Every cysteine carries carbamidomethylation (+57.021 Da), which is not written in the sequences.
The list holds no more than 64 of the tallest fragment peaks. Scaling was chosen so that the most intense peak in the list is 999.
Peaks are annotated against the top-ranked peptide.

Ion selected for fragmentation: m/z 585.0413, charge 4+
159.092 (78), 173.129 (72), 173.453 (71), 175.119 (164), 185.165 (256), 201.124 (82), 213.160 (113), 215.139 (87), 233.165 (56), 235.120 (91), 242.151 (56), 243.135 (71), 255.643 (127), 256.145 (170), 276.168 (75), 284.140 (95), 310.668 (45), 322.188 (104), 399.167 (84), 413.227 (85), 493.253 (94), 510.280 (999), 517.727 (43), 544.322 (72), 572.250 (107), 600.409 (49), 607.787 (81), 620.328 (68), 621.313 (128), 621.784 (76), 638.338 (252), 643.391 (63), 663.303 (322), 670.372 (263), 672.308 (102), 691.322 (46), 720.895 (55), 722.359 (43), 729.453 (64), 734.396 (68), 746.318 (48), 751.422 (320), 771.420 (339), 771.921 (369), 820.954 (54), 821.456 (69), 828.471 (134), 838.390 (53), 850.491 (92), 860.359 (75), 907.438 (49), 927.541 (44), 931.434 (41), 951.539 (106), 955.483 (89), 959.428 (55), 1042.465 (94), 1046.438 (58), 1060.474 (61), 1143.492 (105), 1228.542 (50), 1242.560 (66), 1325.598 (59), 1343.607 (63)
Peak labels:
175.119  y1
276.168  y2
413.227  y3
510.280  y4
255.643  y4²⁺
638.338  y5
751.422  y6
850.491  y7
951.539  y8
955.483  y17²⁺
493.253  y4-NH3
620.328  y5-H2O
621.313  y5-NH3
310.668  y5-H2O²⁺
734.396  y6-NH3
399.167  int PWD
159.092  imm. W
Leading candidate: GSPWDLDRMDGGVTVLQPHTR (90%)
Mods: none
Chemical formula: C100H157N31O32S
Calculated monoisotopic mass: 2336.1332 Da
Share of listed intensity explained: 38%
Protein: Glucose-1-phosphate adenylyltransferase (glgC, Q8RF63)
Residues the ladder does not order: G1-W4, D5-V13

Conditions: organism=Fusobacterium nucleatum subsp. nucleatum ATCC 23726. Cleavage enzyme: trypsin. The mass spectrometer used was Orbitrap Fusion, with HCD as the fragmentation method.